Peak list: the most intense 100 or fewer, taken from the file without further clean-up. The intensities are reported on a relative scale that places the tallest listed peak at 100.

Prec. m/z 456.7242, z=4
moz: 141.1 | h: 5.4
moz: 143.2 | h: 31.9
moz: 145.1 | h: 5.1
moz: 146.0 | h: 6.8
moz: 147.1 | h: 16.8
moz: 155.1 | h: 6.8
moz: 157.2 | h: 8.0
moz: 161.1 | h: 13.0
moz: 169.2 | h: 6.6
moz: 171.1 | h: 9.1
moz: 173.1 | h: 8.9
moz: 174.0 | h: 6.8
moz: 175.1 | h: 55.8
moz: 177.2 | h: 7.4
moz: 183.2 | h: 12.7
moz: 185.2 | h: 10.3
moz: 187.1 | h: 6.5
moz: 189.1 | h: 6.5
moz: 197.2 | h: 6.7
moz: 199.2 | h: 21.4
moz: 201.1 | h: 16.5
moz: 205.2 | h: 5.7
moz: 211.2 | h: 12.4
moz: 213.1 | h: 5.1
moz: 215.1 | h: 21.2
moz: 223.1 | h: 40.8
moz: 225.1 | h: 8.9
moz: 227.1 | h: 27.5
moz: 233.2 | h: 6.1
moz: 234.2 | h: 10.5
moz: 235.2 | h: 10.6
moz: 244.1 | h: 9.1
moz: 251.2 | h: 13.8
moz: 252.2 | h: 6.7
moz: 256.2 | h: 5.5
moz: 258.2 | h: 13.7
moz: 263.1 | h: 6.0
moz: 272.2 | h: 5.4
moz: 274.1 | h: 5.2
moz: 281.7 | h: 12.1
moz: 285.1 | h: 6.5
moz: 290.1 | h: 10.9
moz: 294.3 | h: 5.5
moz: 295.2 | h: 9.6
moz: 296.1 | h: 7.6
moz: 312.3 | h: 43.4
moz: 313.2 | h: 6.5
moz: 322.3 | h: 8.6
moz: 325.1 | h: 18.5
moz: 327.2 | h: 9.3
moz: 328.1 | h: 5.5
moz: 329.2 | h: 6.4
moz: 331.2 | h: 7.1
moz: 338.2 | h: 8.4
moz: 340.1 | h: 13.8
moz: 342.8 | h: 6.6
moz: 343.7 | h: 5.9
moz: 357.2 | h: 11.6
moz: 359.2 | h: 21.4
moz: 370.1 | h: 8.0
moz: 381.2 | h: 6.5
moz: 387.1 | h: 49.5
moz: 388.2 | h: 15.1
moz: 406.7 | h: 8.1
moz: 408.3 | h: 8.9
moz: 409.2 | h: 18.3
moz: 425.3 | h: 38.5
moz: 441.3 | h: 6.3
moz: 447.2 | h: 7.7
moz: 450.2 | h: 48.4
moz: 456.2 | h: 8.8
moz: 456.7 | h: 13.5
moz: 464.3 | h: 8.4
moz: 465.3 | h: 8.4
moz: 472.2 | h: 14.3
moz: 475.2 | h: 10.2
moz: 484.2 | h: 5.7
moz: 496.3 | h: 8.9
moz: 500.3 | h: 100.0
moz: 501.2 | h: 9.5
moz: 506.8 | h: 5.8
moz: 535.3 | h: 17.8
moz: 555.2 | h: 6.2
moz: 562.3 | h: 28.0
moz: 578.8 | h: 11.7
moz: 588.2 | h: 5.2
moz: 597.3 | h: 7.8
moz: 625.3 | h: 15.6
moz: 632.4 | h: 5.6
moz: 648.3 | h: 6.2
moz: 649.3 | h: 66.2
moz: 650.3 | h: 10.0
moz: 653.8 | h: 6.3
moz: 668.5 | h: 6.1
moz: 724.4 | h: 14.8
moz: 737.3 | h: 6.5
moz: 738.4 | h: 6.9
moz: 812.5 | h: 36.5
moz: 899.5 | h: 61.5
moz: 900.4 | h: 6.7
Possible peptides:
1. IPEC(+57.02)PASGISYSHIHR | very strong
Modifications: carbamidomethylation on C4; Elemental formula: C79H122N24O24S; Calculated monoisotopic mass: 1822.8785 Da; Protein match: VCBS repeat-containing protein (AB1Y20_021665, A0AB34JKC1); Species: Prymnesium parvum; Precursor neutral mass: 1822.868 Da; Residues the ladder does not order: I1-P2, G8-I9
Explained peaks: 175.1 -> y1; 183.2 -> a2; 211.2 -> b2; 281.7 -> y4^2+; 295.2 -> y2-NH3; 312.3 -> y2; 340.1 -> b3; 406.7 -> b8^2+ or y6^2+; 408.3 -> y3-NH3; 425.3 -> y3; 450.2 -> y7^2+; 472.2 -> a4; 500.3 -> b4; 501.2 -> b4 13C; 535.3 -> y9^2+; 562.3 -> y4; 578.8 -> y10^2+; 597.3 -> b5; 649.3 -> y5; 668.5 -> b6; 812.5 -> y6; 899.5 -> y7; 900.4 -> y7 13C

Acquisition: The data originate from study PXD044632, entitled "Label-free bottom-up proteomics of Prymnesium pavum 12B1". Derived from Prymnesium parvum. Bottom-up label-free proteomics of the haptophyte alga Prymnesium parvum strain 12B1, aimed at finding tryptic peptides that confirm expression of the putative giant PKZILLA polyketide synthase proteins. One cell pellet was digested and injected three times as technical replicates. Proteolytic enzyme: trypsin. The measurements used Orbitrap Fusion as the mass spectrometer and HCD for fragmentation. Low-resolution MS/MS; allow 0.5 m/z on fragment masses.